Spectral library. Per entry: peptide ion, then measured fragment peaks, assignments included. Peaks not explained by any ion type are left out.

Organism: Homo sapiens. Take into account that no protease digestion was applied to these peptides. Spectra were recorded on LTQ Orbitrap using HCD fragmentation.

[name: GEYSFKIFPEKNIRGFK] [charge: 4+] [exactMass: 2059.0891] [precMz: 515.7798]
# peak_mz,Intensity,label
120.080,623,Imm-F
129.102,1000,y1-H2O
130.086,76,y1-NH3
136.075,877,Imm-Y
147.112,107,y1
159.076,481,a2
187.071,248,b2
199.107,75,internal PE-CO
207.112,187,internal SF-CO
223.107,116,internal YS-CO
227.102,89,internal PE
235.107,33,internal SF
251.102,78,internal YS
276.170,148,y2-H2O
351.202,36,y3
355.196,42,internal PEK
363.202,39,internal SFK
363.544,125,y9+++
389.254,70,internal FKI
431.765,128,y7++
476.286,72,internal SFKI
487.283,96,y8-H2O++
492.962,47,y12+++
493.295,49,y12+++ iso1
496.286,78,y8++
507.303,42,y4
541.983,77,y13+++
544.813,857,y9++
566.222,37,b5-H2O
570.993,167,y14+++
571.327,219,y14+++ iso1
609.343,49,y10-H2O++
609.839,60,y10-NH3++
618.346,386,y10++
620.391,74,y5
625.347,216,y15+++
674.888,230,y11++
717.406,46,y6-NH3
734.430,303,y6
738.936,176,y12++
739.437,195,y12++ iso1
812.469,96,y13++
825.412,123,b7
855.985,85,y14++
856.488,99,y14++ iso1
862.525,184,y7
991.564,120,y8
1088.617,228,y9
1235.689,67,y10
//
Est. probability: 0.99

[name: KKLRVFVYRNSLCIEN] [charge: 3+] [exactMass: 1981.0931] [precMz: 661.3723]
# peak_mz,Intensity,label
116.034,26,y1-NH3
120.080,127,Imm-F
129.102,429,b2++
133.060,988,y1
136.075,204,Imm-Y
189.105,65,internal LC-CO
215.138,75,internal IE-CO
217.100,34,internal LC
243.133,84,internal IE
244.092,437,y2-H2O
262.103,78,y2
526.381,45,b4
595.878,59,b9++
644.384,26,b10-NH3++
652.905,37,b10++
687.413,41,b11-H2O++
687.905,84,b11-NH3++
696.417,69,b11++
744.446,63,b12-NH3++
752.959,134,b12++
795.950,207,b13-NH3++
804.462,1000,b13++
852.494,74,b14-NH3++
854.947,23,y14-NH3++
855.445,43,y14-NH3++ iso1
861.005,390,b14++
861.505,457,b14++ iso1
917.016,115,b15-NH3++
918.996,49,y15-NH3++
919.491,68,y15-NH3++ iso1
925.524,864,b15++
927.504,48,y15++
//
Est. probability: 0.99

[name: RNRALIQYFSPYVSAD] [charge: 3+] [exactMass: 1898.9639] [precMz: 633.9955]
# peak_mz,Intensity,label
120.080,940,Imm-F
134.044,117,y1
136.075,924,Imm-Y
205.081,228,y2
292.112,96,y3
508.292,127,b8++
581.828,129,b9++
611.370,193,b5
616.336,480,b10-H2O++
625.340,739,b10++
664.863,79,b11-H2O++
673.868,110,b11++
755.400,1000,b12++
804.939,209,b13++
839.441,287,b14-H2O++
848.450,107,b14++
//
Est. probability: 0.99

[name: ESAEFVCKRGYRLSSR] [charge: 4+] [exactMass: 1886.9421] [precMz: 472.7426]
# peak_mz,Intensity,label
120.080,166,Imm-F
131.081,101,internal SA-CO
136.075,140,Imm-Y
159.076,53,internal SA
173.092,89,internal AE-CO
175.118,51,y1
189.086,60,a2
199.071,94,b2-H2O
201.086,119,internal AE
217.082,23,b2
219.148,71,internal FV-CO
247.143,18,internal FV
270.108,30,b3-H2O
288.117,21,b3
374.886,24,y9+++
399.150,38,b4-H2O
409.223,183,y10+++
419.729,50,y7++
442.246,390,y11+++
462.267,54,y4
489.266,30,y8-NH3++
491.269,1000,y12+++
534.283,699,y13+++
553.316,36,y9-NH3++
557.962,519,y14+++
586.973,236,y15+++
604.818,247,y10-NH3++
613.332,35,y10++
654.352,138,y11-NH3++
662.866,28,y11++
727.887,91,y12-NH3++
736.403,24,y12++
792.409,32,y13-NH3++
//
Est. probability: 0.99

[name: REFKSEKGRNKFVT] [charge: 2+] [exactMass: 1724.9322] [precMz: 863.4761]
# peak_mz,Intensity,label
269.123,57,b2-NH3
286.150,55,b2
559.807,61,b9++
560.306,78,b9++ iso1
616.824,74,b10++
672.360,163,b11-NH3++
745.404,49,b12-H2O++
745.896,145,b12-NH3++
754.406,105,b12++
777.385,133,b6
795.429,201,b13-NH3++
803.941,202,b13++
804.442,271,b13++ iso1
821.462,49,y7
854.466,327,parent-H2O++
854.959,1000,parent-NH3++
949.554,93,y8
1165.620,52,y10
1440.788,61,y12
1569.828,73,y13
//
Est. probability: 0.99